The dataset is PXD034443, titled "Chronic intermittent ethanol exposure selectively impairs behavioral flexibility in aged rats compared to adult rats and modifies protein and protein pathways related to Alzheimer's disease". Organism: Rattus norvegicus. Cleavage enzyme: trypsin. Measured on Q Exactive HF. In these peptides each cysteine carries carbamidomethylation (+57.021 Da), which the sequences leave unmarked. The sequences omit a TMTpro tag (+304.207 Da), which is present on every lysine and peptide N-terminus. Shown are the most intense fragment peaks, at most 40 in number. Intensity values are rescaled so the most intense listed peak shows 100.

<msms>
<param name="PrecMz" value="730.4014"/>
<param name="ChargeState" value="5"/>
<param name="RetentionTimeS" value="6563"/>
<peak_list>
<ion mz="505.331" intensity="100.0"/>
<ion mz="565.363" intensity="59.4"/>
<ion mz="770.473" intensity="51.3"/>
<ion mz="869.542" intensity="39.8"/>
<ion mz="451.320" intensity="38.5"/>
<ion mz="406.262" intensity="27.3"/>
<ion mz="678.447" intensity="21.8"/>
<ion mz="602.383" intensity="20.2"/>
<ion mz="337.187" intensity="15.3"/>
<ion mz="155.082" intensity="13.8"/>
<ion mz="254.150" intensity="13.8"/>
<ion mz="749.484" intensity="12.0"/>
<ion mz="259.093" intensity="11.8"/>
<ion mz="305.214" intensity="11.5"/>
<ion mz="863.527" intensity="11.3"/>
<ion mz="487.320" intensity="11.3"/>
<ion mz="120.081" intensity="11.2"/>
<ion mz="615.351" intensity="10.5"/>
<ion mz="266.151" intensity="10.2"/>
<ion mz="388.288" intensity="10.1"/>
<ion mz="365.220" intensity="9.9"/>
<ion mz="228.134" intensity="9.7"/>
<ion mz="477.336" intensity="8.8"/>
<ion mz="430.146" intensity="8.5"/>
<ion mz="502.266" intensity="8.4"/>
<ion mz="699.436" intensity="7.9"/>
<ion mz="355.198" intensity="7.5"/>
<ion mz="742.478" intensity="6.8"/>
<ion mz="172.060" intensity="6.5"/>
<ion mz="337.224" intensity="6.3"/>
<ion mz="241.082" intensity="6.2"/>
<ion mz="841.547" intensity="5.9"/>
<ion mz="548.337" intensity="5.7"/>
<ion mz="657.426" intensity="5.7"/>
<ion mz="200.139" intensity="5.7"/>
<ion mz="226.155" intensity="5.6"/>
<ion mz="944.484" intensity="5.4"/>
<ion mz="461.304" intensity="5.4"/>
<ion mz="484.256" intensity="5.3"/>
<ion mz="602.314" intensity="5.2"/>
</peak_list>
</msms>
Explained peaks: 451.320 = y1+ +K, 565.363 = y2+ +N, 678.447 = y3+ +I, 749.484 = y4+ +A, 863.527 = y5+ +N, 406.262 = b1+ +T, 505.331 = b2+ +V, 602.383 = b3+ +P, 699.436 = b4+ +P, 770.473 = b5+ +A, 869.542 = b6+ +V, 548.337 = y2-NH3+, 487.320 = b2-H2O+, 477.336 = a2+, 742.478 = a5+, 841.547 = a6+, 155.082 = PG internal, 200.139 = IN-CO internal, 228.134 = IN internal, 241.082 = EE-H2O internal, 254.150 = VPG internal, 259.093 = EE internal, 266.151 = PPA internal, 355.198 = PGVT internal, 365.220 = VPPA internal, 502.266 = PGVTF internal, 615.351 = PGVTFL internal, 120.081 = immonium F, 305.214 = intact tag
Peptide call: TVPPAVPGVTFLSGGQSEEEASINLNAINK
ID confidence: probable, 90%
PTMs: only the fixed ones | Elemental formula: C149[13C]14H265N37[15N]4O52 | Precursor mass error: +0.1 ppm | Backbone bonds with an ion: 11 of 29 | Stretches of unproven order: P7-L25